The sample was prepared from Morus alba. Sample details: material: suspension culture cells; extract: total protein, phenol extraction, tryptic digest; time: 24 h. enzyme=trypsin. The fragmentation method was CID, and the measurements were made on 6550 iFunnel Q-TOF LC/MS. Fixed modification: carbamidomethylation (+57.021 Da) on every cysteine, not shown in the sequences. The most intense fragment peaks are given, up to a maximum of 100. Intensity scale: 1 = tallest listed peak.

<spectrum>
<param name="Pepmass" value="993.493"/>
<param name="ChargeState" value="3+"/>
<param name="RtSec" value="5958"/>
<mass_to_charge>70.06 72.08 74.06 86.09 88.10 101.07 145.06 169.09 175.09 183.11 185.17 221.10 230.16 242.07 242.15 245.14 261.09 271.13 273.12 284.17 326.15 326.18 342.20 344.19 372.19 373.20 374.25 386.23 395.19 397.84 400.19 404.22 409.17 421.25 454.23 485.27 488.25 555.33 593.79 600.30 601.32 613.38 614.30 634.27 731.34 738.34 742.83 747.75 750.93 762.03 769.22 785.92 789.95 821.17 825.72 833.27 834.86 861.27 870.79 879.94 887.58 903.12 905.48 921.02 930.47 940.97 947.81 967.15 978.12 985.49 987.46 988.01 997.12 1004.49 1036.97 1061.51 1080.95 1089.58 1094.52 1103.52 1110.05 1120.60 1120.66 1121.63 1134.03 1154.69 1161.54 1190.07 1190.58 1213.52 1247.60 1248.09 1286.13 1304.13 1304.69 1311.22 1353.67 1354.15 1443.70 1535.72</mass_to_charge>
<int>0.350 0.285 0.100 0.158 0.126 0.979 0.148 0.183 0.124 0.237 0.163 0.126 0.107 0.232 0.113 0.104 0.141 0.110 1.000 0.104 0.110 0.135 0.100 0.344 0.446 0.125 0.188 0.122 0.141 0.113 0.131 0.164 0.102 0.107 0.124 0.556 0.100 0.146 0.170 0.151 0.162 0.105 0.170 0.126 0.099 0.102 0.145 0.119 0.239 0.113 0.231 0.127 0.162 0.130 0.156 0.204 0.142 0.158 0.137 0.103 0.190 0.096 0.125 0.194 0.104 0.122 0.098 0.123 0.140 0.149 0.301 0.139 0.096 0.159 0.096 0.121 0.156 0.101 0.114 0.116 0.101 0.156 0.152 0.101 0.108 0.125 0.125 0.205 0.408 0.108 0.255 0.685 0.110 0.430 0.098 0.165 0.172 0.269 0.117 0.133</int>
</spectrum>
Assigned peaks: imm V 72.08, imm L/I 86.09, b2 145.06, b3 273.12, y2 284.17, int. ELV 342.20, b4 372.19, b5 485.27, b6 600.30, y12-NH3++ 731.34, parent-H2O+++ 987.46, y17++ 1004.49, y20++ 1161.54, y21++ 1190.07, y21++ M+1 1190.58, y22++ 1247.60, y22++ M+1 1248.09, y23++ 1304.13, y24++ 1353.67, b14 1443.70, y13 1535.72
Candidate peptides:
* SGQVLDGSNIMELVGNEEVFSNFVEHK 90%
Molecular formula: C129H200N34O45S; Calculated mass: 2977.4128 Da; Matched intensity: 33%; Cleavages seen: 9 of 26; Protein match: EF-hand domain-containing protein (L484_003233, W9QG68); Measured neutral mass: 2977.457 Da